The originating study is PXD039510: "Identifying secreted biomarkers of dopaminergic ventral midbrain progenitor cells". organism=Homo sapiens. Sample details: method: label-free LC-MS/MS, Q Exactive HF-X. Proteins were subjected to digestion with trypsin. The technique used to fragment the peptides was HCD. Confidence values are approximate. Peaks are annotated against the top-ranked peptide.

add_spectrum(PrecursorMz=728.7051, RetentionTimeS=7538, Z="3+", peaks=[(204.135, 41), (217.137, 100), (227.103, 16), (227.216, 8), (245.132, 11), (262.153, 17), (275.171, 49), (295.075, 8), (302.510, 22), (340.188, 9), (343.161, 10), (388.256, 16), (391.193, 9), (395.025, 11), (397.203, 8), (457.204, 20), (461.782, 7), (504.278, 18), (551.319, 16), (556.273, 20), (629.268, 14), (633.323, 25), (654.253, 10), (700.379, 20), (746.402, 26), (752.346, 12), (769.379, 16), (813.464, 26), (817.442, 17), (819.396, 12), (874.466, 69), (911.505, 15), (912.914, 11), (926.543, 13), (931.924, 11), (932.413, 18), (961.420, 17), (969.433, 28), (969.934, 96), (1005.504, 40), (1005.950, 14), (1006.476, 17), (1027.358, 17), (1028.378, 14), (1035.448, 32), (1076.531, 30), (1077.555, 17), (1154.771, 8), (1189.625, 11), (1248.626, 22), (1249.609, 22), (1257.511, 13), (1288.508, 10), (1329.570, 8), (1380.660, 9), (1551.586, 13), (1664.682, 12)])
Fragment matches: 262.153 = y2 +SR, 391.193 = y3 +E, 504.278 = y4 +L, 633.323 = y5 +E, 746.402 = y6 +L, 817.442 = y7 +A, 874.466 = y8 +G, 1005.504 = y9 +M, 1076.531 = y10 +A, 1189.625 = y11 +L, 343.161 = b3 +DVQ, 457.204 = b4 +N, 556.273 = b5 +V, 769.379 = b8 +AAA, 340.188 = internal PEL
Best candidate: DVQNVAAAPELAMGALELESR 0.99
Molecular formula: C92H154N26O33S; Calculated mass: 2183.0892 Da; Mass error: +1.9 ppm; Explained intensity: 29%; Backbone bonds with an ion: 14 of 20; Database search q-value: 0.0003; Taxon: Homo sapiens; Order not shown by the fragments: D1-Q3, P9-E10, S20-R21